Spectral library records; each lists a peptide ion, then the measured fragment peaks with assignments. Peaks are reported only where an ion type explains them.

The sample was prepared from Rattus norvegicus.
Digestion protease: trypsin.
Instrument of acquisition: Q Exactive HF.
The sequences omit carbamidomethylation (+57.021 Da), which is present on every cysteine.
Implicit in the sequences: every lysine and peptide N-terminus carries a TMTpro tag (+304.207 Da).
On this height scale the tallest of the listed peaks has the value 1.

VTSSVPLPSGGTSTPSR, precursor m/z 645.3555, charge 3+
157.097   0.057 <internal-PS-CO>
175.119   0.033 <y1+>
183.149   0.149 <internal-PL-CO>
185.092   0.053 <internal-PS>
211.144   0.042 <internal-PL>
224.103   0.017 <internal-PSG-H2O>
242.113   0.014 <internal-PSG>
305.215   0.030 <whole tag>
342.177   0.045 <y3-NH3+>
359.204   0.046 <y3+>
376.288   0.018 <a1+>
404.283   0.129 <b1+>
460.252   0.020 <y4+>
505.331   0.050 <b2+>
547.284   0.050 <y5+>
574.352   0.055 <b3-H2O+>
592.363   0.071 <b3+>
648.332   0.028 <y6+>
651.400   0.050 <a4+>
661.384   0.325 <b4-H2O+>
679.395   0.412 <b4+>
705.353   0.054 <y7+>
744.363   0.010 <y8-H2O+>
750.468   0.106 <a5+>
760.453   0.173 <b5-H2O+>
762.374   0.219 <y8+>
778.463   0.447 <b5+>
831.394   0.042 <y9-H2O+>
849.406   0.381 <y9+>
857.506   0.014 <b6-H2O+>
875.516   0.018 <b6+>
928.448   0.091 <y10-H2O+>
929.437   0.030 <y10-NH3+>
946.459   1.000 <y10+>
960.604   0.018 <a7+>
988.600   0.059 <b7+>
1059.543   0.057 <y11+>
1138.587   0.011 <y12-H2O+>
1156.596   0.195 <y12+>
Conf.: confident

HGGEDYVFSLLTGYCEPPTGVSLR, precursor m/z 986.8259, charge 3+
120.081   0.070 <immonium F>
136.076   0.094 <immonium Y>
173.128   0.018 <internal-SL-CO>
175.119   0.058 <y1+>
201.123   0.014 <internal-SL>
215.139   0.019 <internal-LT>
217.097   0.013 <internal-FS-H2O>
235.108   0.018 <internal-FS>
288.203   0.015 <y2+>
290.081   0.024 <internal-CE>
296.160   0.012 <internal-PPT>
322.140   0.012 <internal-TGY>
353.182   0.011 <internal-PPTG>
375.235   0.072 <y3+>
387.133   0.011 <internal-CEP>
414.278   0.012 <a1+>
442.273   0.067 <b1+>
452.252   0.031 <internal-PPTGV>
474.304   0.013 <y4+>
499.295   0.016 <b2+>
531.325   0.047 <y5+>
556.316   0.012 <b3+>
632.373   0.023 <y6+>
685.359   0.054 <b4+>
729.426   0.109 <y7+>
782.376   0.014 <b5-H2O+>
800.386   0.587 <b5+>
808.468   0.016 <y8-H2O+>
809.453   0.073 <y8-NH3+>
826.478   0.812 <y8+>
935.454   0.341 <a6+>
937.511   0.019 <y9-H2O+>
945.439   0.019 <b6-H2O+>
955.521   0.095 <y9+>
963.449   0.896 <b6+>
1034.523   0.190 <a7+>
1044.508   0.035 <b7-H2O+>
1062.518   0.790 <b7+>
1115.552   0.161 <y10+>
1181.592   0.051 <a8+>
1191.576   0.017 <b8-H2O+>
1209.587   0.261 <b8+>
1260.599   0.028 <y11-H2O+>
1268.624   0.027 <a9+>
1278.609   1.000 <y11+>
1296.619   0.248 <b9+>
1335.637   0.203 <y12+>
1381.708   0.025 <a10+>
1391.692   0.166 <b10-H2O+>
1409.703   0.045 <b10+>
1418.671   0.013 <y13-H2O+>
1436.684   0.156 <y13+>
1522.788   0.031 <b11+>
1531.758   0.010 <y14-H2O+>
1549.768   0.053 <y14+>
1605.824   0.034 <b12-H2O+>
1623.835   0.017 <b12+>
1662.846   0.022 <y15+>
Conf.: confident

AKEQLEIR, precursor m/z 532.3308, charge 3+
112.087   0.023 <immonium R-NH3>
158.092   0.058 <y1-NH3+>
175.119   0.280 <y1+>
271.177   0.047 <y2-NH3+>
288.203   0.503 <y2+>
305.215   0.120 <whole tag>
348.257   0.022 <a1+>
376.252   0.033 <b1+>
417.246   0.022 <y3+>
530.331   0.025 <y4+>
610.369   0.025 <y7++>
658.387   0.135 <y5+>
787.431   0.052 <y6+>
808.554   0.049 <b2+>
937.596   0.085 <b3+>
1037.658   0.030 <a4+>
1065.655   0.230 <b4+>
1150.745   0.042 <a5+>
1178.739   0.114 <b5+>
1307.782   0.318 <b6+>
1594.977   1.000 <prec+>
Conf.: confident

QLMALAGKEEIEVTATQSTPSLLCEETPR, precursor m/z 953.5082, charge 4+
157.097   0.015 <internal-PS-CO>
167.082   0.017 <internal-PS-H2O>
173.092   0.027 <internal-TA>
175.119   0.019 <y1+>
185.092   0.026 <internal-PS>
201.124   0.021 <internal-VT>
230.114   0.036 <internal-TQ>
243.134   0.020 <internal-EI>
255.146   0.015 <y2-NH3+>
259.092   0.020 <internal-EE>
272.172   0.069 <y2+>
280.166   0.019 <internal-PSL-H2O>
298.176   0.026 <internal-PSL>
305.215   0.024 <whole tag>
373.220   0.061 <y3+>
433.274   0.045 <b1+>
490.332   0.022 <internal-GK>
502.263   0.025 <y4+>
546.358   0.071 <b2+>
561.369   0.015 <internal-AGK>
619.374   0.034 <internal-GKE>
631.306   0.038 <y5+>
677.398   0.126 <b3+>
690.411   0.021 <internal-AGKE>
691.397   0.014 <internal-KEE>
748.435   0.385 <b4+>
791.336   0.156 <y6+>
861.519   0.248 <b5+>
904.420   0.157 <y7+>
932.555   0.170 <b6+>
989.581   0.037 <b7+>
1104.537   0.085 <y9+>
1183.581   0.021 <y10-H2O+>
1184.569   0.020 <y10-NH3+>
1201.589   1.000 <y10+>
1284.622   0.016 <y11-H2O+>
1302.638   0.146 <y11+>
1371.654   0.015 <y12-H2O+>
1389.669   0.208 <y12+>
1393.886   0.016 <a8+>
1421.881   0.289 <b8+>
1500.705   0.022 <y13-NH3+>
1517.726   0.049 <y13+>
1550.924   0.199 <b9+>
1618.775   0.052 <y14+>
1651.973   0.029 <a10+>
1679.966   0.523 <b10+>
1793.050   0.377 <b11+>
1905.067   0.054 <b12-NH3+>
Conf.: confident

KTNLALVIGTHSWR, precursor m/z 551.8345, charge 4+
110.071   0.156 <immonium H>
158.092   0.012 <y1-NH3+>
175.119   0.062 <y1+>
185.165   0.028 <internal-LV-CO>
213.160   0.012 <internal-LV>
216.098   0.015 <internal-TN>
239.114   0.012 <internal-TH>
296.136   0.015 <internal-GTH>
305.215   0.067 <whole tag>
361.200   0.025 <y2+>
448.230   0.082 <y3+>
567.279   0.017 <y4-H2O+>
568.263   0.013 <y4-NH3+>
585.290   0.136 <y4+>
686.337   0.100 <y5+>
725.348   0.040 <y6-H2O+>
726.335   0.032 <y6-NH3+>
737.517   0.041 <b1+>
743.359   0.522 <y6+>
838.432   0.036 <y7-H2O+>
838.564   0.027 <b2+>
839.418   0.027 <y7-NH3+>
856.443   0.411 <y7+>
924.613   0.020 <a3+>
934.598   0.015 <b3-H2O+>
952.608   0.395 <b3+>
955.512   0.156 <y8+>
1037.697   0.105 <a4+>
1050.578   0.011 <y9-H2O+>
1065.692   0.510 <b4+>
1068.595   0.082 <y9+>
1108.734   0.084 <a5+>
1136.729   1.000 <b5+>
1139.633   0.039 <y10+>
1221.818   0.081 <a6+>
1249.813   0.627 <b6+>
1320.888   0.021 <a7+>
1348.881   0.155 <b7+>
2204.321   0.014 <prec+>
Conf.: confident